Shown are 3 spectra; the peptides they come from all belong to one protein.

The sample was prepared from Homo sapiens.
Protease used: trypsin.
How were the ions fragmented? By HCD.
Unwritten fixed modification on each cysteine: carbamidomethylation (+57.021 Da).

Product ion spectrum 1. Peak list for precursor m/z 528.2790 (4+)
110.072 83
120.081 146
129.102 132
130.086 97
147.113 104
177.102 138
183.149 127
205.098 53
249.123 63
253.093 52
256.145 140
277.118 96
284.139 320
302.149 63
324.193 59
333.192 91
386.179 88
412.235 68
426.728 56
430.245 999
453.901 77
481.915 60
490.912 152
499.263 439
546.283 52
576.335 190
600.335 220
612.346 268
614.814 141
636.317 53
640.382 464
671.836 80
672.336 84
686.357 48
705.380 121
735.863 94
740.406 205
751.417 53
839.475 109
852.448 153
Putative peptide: DRNLLQVHDHNQPIPWK
Probability: 99%
Competing matches: n/a
Peak identities:
430.245,y(3)
640.382,y(5)
499.263,b(4)
284.139,PW internal
612.346,b(5)
740.406,b(6)
490.912,b(12)+++
614.814,b(10)++
256.145,PW-CO internal
129.102,y(1)-H2O
839.475,b(7)
147.113,y(1)
130.086,y(1)-NH3
735.863,b(12)++
333.192,y(2)
386.179,b(3)
672.336,b(11)++ M+1
110.072,imm. H
671.836,b(11)++
412.235,y(3)-H2O
636.317,y(10)++
751.417,y(6)-NH3
253.093,HD internal
546.283,b(9)++

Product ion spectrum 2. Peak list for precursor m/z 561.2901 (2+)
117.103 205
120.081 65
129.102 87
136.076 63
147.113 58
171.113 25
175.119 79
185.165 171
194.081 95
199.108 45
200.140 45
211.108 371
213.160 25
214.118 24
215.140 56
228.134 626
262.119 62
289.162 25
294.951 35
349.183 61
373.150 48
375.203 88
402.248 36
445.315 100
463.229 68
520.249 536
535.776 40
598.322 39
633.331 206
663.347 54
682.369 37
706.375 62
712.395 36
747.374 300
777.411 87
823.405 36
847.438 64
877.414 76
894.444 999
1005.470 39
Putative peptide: VQFNLGNSSR
Probability: 99%
Competing matches: n/a
Peak identities:
894.444,y(8)
228.134,b(2)
520.249,y(5)
211.108,b(2)-NH3
747.374,y(7)
633.331,y(6)
375.203,b(3)
175.119,y(1)
877.414,y(8)-NH3
463.229,y(4)
120.081,imm. F
262.119,FN internal
349.183,y(3)
200.140,a(2)
1005.470,y(9)-NH3
171.113,LG internal

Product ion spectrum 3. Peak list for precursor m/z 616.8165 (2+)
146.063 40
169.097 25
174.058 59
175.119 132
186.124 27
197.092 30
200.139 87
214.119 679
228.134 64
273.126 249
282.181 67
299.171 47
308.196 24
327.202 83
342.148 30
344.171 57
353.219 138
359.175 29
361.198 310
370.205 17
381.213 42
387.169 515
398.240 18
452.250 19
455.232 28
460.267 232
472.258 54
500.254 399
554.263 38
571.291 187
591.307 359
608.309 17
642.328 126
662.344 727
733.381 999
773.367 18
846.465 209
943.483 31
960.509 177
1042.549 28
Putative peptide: (+42.01)-MVNLAAMVWR
Probability: 99%
Competing matches: n/a
Peak identities:
733.381,y(6)
662.344,y(5)
214.119,VN internal
387.169,b(3)
500.254,b(4)
591.307,y(4)
361.198,y(2)
273.126,b(2)
460.267,y(3)
846.465,y(7)
571.291,b(5)
960.509,y(8)
175.119,y(1)
642.328,b(6)
200.139,NL-CO internal
327.202,VNL internal
228.134,NL internal
174.058,b(1)
344.171,y(2)-NH3
472.258,a(4)
299.171,NLA internal
146.063,a(1)
554.263,b(5)-NH3
943.483,y(8)-NH3
359.175,a(3)
1042.549,y(9)-NH3
186.124,VN-CO internal
398.240,VNLA internal
773.367,b(7)
608.309,prec-NH3++

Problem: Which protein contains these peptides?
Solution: SREBP regulating gene protein (SPRING1, Q9H741).

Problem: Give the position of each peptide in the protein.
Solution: MVNLAAMVWR (1-10), DRNLLQVHDHNQPIPWK (44-60), VQFNLGNSSR (61-70).

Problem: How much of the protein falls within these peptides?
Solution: The peptides include 37 of the 205 residues of the protein (18%).